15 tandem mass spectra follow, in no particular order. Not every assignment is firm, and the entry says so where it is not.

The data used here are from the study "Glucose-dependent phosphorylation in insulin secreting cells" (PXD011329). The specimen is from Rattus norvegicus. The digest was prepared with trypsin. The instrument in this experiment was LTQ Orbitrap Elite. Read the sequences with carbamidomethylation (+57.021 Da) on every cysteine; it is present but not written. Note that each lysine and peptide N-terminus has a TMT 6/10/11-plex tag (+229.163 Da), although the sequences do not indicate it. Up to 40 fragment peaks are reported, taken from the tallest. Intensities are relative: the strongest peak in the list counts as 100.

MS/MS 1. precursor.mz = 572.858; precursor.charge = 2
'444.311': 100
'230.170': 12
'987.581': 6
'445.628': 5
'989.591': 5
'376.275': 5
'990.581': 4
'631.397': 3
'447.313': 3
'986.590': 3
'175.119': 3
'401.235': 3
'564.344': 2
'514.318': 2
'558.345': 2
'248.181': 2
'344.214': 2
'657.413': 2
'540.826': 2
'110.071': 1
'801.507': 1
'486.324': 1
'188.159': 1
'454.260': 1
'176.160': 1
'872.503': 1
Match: NGLGPTK [high]
Peak annotations: {"cleaved tag": 230.170, "b1": 344.214, "y1": 376.275, "b2": 401.235, "a3": 486.324, "b3": 514.318, "precursor-17^2": 564.344, "y4": 631.397, "y6": 801.507}

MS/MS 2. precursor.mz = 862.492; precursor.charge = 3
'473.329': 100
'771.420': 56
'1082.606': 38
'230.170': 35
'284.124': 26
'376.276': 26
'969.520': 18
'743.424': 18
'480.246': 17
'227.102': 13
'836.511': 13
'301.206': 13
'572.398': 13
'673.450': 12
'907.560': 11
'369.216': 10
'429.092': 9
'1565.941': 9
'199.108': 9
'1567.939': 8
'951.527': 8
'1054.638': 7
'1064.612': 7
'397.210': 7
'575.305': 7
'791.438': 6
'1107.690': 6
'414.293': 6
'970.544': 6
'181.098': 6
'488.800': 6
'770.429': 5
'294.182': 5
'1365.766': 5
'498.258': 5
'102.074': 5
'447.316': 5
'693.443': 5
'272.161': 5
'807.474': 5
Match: NSSGPVPTLPEGITVAYTVPK [very high]
Peak annotations: {"int(PT-18)": 181.098, "int(PT)": 199.108, "int(PE)": 227.102, "cleaved tag": 230.170, "int(GIT)": 272.161, "int(PEG)": 284.124, "int(PVP)": 294.182, "y1": 376.276, "int(LPEG)": 397.210, "y2": 473.329, "int(PEGIT)": 498.258, "y3": 572.398, "b4": 575.305, "y4": 673.450, "y12-18^2": 743.424, "b6": 771.420, "y5": 836.511, "b8": 969.520, "b9": 1082.606}

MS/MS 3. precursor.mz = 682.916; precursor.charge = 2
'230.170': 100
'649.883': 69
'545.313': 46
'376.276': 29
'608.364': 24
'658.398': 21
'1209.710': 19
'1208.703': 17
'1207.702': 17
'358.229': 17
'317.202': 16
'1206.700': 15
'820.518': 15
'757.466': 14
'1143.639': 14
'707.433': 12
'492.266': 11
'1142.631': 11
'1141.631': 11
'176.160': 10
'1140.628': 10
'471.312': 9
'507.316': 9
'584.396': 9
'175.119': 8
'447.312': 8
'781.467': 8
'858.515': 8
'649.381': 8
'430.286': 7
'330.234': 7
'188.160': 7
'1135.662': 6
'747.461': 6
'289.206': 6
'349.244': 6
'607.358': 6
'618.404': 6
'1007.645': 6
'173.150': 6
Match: SLDLVTMK [very high]
Peak annotations: {"cleaved tag": 230.170, "a1": 289.206, "b1": 317.202, "y1": 376.276, "b2": 430.286, "y2": 507.316, "b3": 545.313, "y3": 608.364, "b4": 658.398, "y4": 707.433, "b5": 757.466, "y5": 820.518, "b6": 858.515}

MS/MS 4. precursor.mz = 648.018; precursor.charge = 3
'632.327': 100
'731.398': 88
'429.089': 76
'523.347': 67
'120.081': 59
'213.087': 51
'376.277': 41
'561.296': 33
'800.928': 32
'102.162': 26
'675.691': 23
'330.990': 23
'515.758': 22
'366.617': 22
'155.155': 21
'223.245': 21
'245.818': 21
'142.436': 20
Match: AEMAVPDFSELFK [high]
Peak annotations: {"imm F": 120.081, "int(PD)": 213.087, "y1": 376.277, "y2": 523.347, "b3": 561.296, "b4": 632.327, "b5": 731.398}

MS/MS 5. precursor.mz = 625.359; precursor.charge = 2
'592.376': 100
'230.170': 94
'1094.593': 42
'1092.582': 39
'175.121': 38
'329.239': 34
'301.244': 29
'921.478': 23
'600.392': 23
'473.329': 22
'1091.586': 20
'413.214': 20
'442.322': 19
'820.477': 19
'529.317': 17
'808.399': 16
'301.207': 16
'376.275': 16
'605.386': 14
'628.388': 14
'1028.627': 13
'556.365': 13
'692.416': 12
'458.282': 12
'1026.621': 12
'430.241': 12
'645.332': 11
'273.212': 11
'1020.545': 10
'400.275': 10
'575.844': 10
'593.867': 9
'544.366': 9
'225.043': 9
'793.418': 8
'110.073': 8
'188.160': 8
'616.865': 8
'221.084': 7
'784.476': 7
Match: VIYSQPSAR [very high]
Peak annotations: {"y1": 175.121, "cleaved tag": 230.170, "a1": 301.244, "b1": 329.239, "y4-17": 413.214, "y4": 430.241, "b2": 442.322, "b3": 605.386, "y6": 645.332, "b4": 692.416, "y7": 808.399, "b5": 820.477, "y8": 921.478}

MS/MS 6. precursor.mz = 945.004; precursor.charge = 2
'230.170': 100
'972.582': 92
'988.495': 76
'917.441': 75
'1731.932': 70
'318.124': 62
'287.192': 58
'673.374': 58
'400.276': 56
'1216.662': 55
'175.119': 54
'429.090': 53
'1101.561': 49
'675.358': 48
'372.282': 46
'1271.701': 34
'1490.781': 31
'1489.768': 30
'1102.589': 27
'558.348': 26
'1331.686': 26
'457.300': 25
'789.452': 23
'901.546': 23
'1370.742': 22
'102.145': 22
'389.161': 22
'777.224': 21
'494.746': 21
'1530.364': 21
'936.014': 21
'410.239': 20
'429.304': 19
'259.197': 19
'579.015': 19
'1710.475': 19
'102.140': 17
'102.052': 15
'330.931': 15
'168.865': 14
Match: GLGTDEDAIIGVLACR [very high]
Peak annotations: {"y1": 175.119, "cleaved tag": 230.170, "a1": 259.197, "b1": 287.192, "y2-17": 318.124, "a2": 372.282, "y3-17": 389.161, "b2": 400.276, "a3": 429.304, "b3": 457.300, "b4": 558.348, "b5": 673.374, "y6": 675.358, "y8": 901.546, "b7": 917.441, "precursor-18^2": 936.014, "y9": 972.582, "b8": 988.495, "b9": 1101.561, "y12": 1331.686, "b12": 1370.742}

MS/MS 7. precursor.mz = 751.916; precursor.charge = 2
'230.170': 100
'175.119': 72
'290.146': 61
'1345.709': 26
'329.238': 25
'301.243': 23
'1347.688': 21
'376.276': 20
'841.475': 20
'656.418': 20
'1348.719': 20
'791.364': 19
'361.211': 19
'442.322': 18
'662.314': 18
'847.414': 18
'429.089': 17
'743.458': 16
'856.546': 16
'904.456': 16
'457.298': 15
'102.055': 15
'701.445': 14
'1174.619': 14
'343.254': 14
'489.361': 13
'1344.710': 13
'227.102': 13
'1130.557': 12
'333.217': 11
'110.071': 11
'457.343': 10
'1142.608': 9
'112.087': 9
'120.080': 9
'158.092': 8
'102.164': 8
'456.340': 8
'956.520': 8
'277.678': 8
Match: VLVDSLLEDDR [very high]
Peak annotations: {"imm E": 102.055, "imm R-17": 112.087, "y1-17": 158.092, "y1": 175.119, "cleaved tag": 230.170, "y2": 290.146, "a1": 301.243, "b1": 329.238, "b2": 442.322, "b4": 656.418, "y7": 847.414}

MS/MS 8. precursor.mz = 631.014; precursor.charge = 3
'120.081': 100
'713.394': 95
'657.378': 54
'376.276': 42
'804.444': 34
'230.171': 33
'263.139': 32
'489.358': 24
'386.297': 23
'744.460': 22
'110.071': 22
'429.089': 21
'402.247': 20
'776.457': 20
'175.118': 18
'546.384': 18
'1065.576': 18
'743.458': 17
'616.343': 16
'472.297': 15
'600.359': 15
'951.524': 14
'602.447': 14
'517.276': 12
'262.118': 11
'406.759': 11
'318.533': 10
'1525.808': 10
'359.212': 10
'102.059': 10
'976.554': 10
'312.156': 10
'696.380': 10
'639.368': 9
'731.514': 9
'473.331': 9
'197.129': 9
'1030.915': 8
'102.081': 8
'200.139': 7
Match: EIQGFFNIPVDNLR [very high]
Peak annotations: {"imm F": 120.081, "y1": 175.118, "int(PV)": 197.129, "cleaved tag": 230.171, "int(FN)": 262.118, "int(PVD)": 312.156, "b1": 359.212, "y3": 402.247, "b2": 472.297, "y4": 517.276, "b3": 600.359, "y5": 616.343, "b4-18": 639.368, "b4": 657.378, "y6-17": 696.380, "y6": 713.394, "a5": 776.457, "b5": 804.444, "b6": 951.524, "b7": 1065.576}

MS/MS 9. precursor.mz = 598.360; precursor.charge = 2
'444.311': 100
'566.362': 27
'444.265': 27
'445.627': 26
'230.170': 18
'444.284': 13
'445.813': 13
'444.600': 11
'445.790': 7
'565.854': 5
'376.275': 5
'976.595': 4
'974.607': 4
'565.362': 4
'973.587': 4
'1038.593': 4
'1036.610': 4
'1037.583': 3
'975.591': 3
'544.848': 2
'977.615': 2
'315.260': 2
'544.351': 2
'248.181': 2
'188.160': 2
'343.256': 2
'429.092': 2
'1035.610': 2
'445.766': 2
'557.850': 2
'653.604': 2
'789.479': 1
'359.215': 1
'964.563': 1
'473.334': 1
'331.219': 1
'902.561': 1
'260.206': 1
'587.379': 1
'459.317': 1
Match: not identified

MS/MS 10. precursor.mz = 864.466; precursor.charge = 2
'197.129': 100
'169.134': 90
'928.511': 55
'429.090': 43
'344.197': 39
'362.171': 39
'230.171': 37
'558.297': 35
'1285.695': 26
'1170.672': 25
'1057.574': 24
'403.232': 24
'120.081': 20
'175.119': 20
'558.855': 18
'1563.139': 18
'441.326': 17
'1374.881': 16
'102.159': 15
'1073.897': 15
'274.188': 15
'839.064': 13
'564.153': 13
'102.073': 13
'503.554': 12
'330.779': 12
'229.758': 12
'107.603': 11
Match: not identified

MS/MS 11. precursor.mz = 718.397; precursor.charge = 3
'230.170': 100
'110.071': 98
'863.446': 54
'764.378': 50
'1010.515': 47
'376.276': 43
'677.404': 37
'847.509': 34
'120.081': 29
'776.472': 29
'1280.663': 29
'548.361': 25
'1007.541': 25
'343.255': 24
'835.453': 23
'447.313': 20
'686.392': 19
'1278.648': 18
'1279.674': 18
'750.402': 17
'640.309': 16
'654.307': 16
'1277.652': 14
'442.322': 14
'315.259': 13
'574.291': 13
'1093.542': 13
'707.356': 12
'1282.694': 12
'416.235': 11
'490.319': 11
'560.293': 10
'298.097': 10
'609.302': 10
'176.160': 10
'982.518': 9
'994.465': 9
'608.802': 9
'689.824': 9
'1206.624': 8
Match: no peptide assigned

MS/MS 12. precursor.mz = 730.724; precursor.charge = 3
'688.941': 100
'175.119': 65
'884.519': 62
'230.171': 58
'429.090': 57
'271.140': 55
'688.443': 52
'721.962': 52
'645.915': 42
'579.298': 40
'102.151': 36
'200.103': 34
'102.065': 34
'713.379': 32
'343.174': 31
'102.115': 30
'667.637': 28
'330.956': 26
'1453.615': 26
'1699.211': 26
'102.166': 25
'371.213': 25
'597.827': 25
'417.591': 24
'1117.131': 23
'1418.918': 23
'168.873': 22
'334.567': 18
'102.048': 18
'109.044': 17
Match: unknown

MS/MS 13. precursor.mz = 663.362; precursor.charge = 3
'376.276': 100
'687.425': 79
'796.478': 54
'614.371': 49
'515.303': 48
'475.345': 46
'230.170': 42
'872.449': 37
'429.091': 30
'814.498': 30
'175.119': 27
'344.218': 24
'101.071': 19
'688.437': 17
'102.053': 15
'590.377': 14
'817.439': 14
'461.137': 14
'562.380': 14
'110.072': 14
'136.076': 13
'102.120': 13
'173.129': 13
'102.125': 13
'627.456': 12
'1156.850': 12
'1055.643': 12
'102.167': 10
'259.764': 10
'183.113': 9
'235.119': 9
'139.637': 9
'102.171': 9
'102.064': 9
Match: no peptide assigned

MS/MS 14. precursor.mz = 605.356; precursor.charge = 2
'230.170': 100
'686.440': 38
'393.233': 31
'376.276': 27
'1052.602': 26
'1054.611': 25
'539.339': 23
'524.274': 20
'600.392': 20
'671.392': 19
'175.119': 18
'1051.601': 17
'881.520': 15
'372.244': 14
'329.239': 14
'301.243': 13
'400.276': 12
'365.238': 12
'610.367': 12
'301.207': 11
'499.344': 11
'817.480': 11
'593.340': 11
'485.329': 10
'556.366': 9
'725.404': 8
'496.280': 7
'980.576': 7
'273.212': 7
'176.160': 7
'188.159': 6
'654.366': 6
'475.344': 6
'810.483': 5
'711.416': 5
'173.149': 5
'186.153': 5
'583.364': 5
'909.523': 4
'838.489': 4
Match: no reliable match

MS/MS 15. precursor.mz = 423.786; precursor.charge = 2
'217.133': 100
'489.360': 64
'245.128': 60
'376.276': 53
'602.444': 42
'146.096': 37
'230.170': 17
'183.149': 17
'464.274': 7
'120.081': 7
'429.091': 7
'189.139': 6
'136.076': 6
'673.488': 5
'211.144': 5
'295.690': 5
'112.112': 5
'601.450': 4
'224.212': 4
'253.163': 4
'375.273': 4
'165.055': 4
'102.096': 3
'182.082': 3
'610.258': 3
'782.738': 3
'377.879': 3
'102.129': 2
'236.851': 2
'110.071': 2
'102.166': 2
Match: unidentified